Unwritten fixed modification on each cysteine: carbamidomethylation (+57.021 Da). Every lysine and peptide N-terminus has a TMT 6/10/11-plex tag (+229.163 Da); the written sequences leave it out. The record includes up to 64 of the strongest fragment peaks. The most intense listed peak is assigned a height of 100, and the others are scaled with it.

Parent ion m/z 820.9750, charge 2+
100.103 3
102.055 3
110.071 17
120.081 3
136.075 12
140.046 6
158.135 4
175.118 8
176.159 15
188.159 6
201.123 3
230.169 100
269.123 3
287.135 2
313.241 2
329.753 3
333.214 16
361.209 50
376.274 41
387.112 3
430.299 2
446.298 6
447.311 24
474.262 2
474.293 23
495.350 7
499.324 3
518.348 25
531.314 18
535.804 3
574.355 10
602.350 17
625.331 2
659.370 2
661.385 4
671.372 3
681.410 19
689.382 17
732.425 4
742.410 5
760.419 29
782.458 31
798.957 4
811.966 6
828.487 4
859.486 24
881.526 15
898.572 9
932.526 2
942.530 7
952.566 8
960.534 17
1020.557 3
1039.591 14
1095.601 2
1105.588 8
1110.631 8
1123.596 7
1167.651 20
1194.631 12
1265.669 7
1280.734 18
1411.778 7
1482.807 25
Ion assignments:
  136.08 Y immonium
  201.12 int(VT)
  230.17 tag ion
  287.14 int(GASA)
  333.21 a1
  361.21 b1
  376.27 y1
  446.30 a2
  447.31 y2
  474.29 b2
  518.35 y3
  531.31 b3
  574.36 a4
  602.35 b4
  661.39 a5
  671.37 b5-18
  681.41 y4
  689.38 b5
  732.43 a6
  742.41 b6-18
  760.42 b6
  782.46 y5
  811.97 p-18^2+
  859.49 b7
  881.53 y6
  942.53 b8-18
  952.57 y7
  960.53 b8
  1039.59 y8
  1095.60 a9
  1105.59 b9-18
  1110.63 y9
  1123.60 b9
  1167.65 y10
  1194.63 b10
  1265.67 b11
  1280.73 y11
Best candidate: MLGASAVTYAAK (confidence 99%)
Formula: C68[13C]8H127N15[15N]2O20S
Monoisotopic mass: 1639.9373 Da
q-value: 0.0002
From protein: TOG domain-containing protein (NEMVEDRAFT_v1g168356, A7SAH1)

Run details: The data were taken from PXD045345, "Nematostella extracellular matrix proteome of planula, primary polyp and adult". Species sampled: Nematostella vectensis. Conditions of this sample: material: decellularized mesoglea (extracellular matrix). The protein sample was treated with trypsin for digestion. For these measurements the instrument was Q Exactive.